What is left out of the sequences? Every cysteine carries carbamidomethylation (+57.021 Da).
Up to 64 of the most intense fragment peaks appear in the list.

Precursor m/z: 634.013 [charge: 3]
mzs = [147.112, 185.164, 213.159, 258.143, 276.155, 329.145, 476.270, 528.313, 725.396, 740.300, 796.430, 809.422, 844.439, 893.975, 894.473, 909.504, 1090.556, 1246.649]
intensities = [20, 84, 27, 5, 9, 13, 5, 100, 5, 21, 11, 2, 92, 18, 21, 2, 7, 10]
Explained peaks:
147.112,y1
185.164,a2
213.159,b2
258.143,y2-H2O
276.155,y2
329.145,internal AEQ
476.270,y4
844.439,y15(2+)
893.975,y16(2+)
894.473,y16(2+) M+1
1090.556,y9
1246.649,y11
Peptide: IVAEQLGVKEEEVTVEK
Certainty: probable, 90%
Next best: nothing close
Modifications: none
Formula: C83H142N20O30
Backbone bonds with an ion: 7 of 16
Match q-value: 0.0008
Source protein: Acyl carrier protein (acpP, Q88LL5)
Protein positions: 11-27
Stretches of unproven order: A3-L6, G7-V8, K9-V13, T14-V15

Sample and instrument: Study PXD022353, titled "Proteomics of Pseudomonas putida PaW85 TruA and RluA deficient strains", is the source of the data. Species of origin: Pseudomonas putida KT2440. The sample: strain: PaW85 (KT2440 isogenic); material: whole cells; genotype: wild type; medium: M9 glucose + casamino acids; time: mid-log phase. Cleavage enzyme: trypsin. Acquisition instrument: LTQ Orbitrap XL.